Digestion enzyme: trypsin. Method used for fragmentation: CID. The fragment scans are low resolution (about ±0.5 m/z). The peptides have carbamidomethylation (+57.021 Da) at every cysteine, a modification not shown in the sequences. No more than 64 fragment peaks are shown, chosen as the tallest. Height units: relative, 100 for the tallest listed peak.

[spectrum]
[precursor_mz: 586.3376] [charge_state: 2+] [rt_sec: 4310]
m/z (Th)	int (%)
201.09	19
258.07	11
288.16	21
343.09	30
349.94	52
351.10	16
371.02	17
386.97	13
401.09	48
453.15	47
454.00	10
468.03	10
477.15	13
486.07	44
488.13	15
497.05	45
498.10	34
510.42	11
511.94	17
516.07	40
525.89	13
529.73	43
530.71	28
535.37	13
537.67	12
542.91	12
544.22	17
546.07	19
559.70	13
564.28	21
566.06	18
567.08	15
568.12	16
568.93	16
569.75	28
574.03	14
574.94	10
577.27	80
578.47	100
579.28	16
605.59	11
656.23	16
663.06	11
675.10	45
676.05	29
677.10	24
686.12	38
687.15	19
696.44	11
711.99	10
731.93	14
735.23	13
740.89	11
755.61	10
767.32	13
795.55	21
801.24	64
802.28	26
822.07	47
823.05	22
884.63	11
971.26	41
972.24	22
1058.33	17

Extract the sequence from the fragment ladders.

The precursor has m/z 586.3376 and charge 2+, which gives a neutral mass of 1170.661 Da.

Starting from water plus a proton (19.018), the y series reads from the C-terminus:
y2 288.16: +269.14 = possibly L/I + R (order not shown)
y3 401.09: +112.93 = L/I
y4 516.07: +114.98 = D
y6 686.12: +170.05 = possibly A + V, or G + L/I (order not shown)
y7 801.24: +115.12 = D
y9 971.26: +170.02 = possibly A + V, or G + L/I (order not shown)
y10 1058.33: +87.07 = S
Step from the final y ion to the whole peptide (MH+): 113.34 = L/I

We read the b series from the N-terminus, starting from a proton (1.007):
b2 201.09: +200.08 = possibly A + E, or L/I + S, or T + V (order not shown)
b3 258.07: +56.98 = G
b4 371.02: +112.95 = L/I
b5 486.07: +115.05 = D
b7 656.23: +170.16 = possibly A + V, or G + L/I (order not shown)

Result: LSGLD(170.16 Da)DL(269.14 Da), incomplete where a mass is shown. Mass does not tell L from I, so L stands for either.

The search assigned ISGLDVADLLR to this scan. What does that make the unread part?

Gap 170.16 -> VA (170.106)
Gap 269.14 -> LR (269.185)
Whole peptide: calculated 1170.661 Da, measured 1170.661.

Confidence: 99%
What each peak is: 201.09 is b(2); 258.07 is b(3); 288.16 is y(2); 371.02 is b(4); 401.09 is y(3); 468.03 is b(5)-H2O; 486.07 is b(5); 516.07 is y(4); 529.73 is y(10)++; 577.27 is precursor-H2O++; 656.23 is b(7); 686.12 is y(6); 687.15 is y(6) 13C; 801.24 is y(7); 802.28 is y(7) 13C; 971.26 is y(9); 972.24 is y(9) 13C; 1058.33 is y(10)